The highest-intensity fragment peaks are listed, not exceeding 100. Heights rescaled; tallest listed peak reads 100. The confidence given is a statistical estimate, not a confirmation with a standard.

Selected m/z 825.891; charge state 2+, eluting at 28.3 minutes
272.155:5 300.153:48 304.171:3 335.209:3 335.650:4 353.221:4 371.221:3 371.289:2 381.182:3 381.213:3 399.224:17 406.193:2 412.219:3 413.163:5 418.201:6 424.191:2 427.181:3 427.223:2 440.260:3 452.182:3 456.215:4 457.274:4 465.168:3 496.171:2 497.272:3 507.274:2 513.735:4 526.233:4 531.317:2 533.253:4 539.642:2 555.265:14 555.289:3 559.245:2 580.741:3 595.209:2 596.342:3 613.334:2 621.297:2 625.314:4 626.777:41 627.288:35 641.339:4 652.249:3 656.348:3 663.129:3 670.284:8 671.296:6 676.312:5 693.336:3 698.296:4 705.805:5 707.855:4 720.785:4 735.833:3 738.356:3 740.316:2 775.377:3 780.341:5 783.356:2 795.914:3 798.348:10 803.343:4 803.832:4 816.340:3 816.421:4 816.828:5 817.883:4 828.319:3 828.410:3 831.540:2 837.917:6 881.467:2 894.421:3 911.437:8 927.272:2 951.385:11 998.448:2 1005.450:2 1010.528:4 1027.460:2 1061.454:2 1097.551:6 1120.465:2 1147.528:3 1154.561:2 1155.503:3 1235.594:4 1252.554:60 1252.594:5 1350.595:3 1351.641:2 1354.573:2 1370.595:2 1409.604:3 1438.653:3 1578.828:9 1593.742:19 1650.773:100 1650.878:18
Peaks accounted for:
b3 300.153
b4-H2O 381.213
b4 399.224
y3 418.201
y7++ 456.215
y8++ 513.735
y4 555.265
b6 625.314
y10++ 626.777
y5 670.284
y11++ 676.312
internal PEDLQD 698.296
y6-H2O 780.341
y6 798.348
y7-NH3 894.421
y7 911.437
y9 1155.503
y10 1252.554
y11 1351.641
precursor 1650.773
Candidate: ADLVPEDLQDHDQR (near certain, 99%)
Modifications: none
Chemical formula: C68H107N21O27
Explained intensity: 52%
Cleavages seen: 9 of 13
Protein match: AraC-family transcriptional regulator (CCNA_00673, A0A0H3C7J2)
Species: Caulobacter vibrioides
Observed mass: 1649.767 Da
Order not fixed by the main ion series: A1-L3, D12-R14

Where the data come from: The sample analysed here came from Caulobacter vibrioides NA1000. Recorded for this sample: strain: NA1000; material: whole cells. The digestion used trypsin. The data come from timsTOF Pro.